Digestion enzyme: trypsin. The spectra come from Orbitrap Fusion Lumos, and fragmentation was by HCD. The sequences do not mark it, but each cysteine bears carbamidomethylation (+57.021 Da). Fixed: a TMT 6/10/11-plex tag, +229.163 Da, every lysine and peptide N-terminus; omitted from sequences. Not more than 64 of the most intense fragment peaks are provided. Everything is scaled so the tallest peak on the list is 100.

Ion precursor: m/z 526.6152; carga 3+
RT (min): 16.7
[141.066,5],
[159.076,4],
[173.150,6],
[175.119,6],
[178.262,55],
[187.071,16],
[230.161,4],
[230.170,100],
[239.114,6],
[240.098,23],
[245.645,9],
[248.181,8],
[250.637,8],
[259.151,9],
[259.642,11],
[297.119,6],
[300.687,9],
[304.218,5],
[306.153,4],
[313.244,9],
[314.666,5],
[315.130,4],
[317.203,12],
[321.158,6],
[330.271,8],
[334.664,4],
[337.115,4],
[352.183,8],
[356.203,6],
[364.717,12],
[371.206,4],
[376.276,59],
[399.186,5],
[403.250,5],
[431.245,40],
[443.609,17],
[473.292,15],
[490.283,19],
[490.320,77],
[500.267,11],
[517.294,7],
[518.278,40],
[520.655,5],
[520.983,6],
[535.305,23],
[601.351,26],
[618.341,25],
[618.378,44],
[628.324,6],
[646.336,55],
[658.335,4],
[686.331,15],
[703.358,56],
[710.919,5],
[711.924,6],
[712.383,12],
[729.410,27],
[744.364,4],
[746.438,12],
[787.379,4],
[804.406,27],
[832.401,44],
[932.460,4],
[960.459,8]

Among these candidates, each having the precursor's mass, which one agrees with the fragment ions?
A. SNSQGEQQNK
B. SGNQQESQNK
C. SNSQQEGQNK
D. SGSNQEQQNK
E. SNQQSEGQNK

It is A, SNSQGEQQNK.

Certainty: 0.99
Peak labels:
y1 +K	376.276
y2 +N	490.320
y3 +Q	618.378
y4 +Q	746.438
b1 +S	317.203
b2 +N	431.245
b3 +S	518.278
b4 +Q	646.336
b5 +G	703.358
b6 +E	832.401
b7 +Q	960.459
y2-NH3	473.292
y3-NH3	601.351
y4-NH3	729.410
b3-H2O	500.267
b4-H2O	628.324
b5-NH3	686.331
a2	403.250
a3	490.283
a4	618.341
a6	804.406
a7	932.460
internal-GE-CO	159.076
internal-GE	187.071
internal-QGE-H2O	297.119
internal-QGE	315.130
intact tag	230.170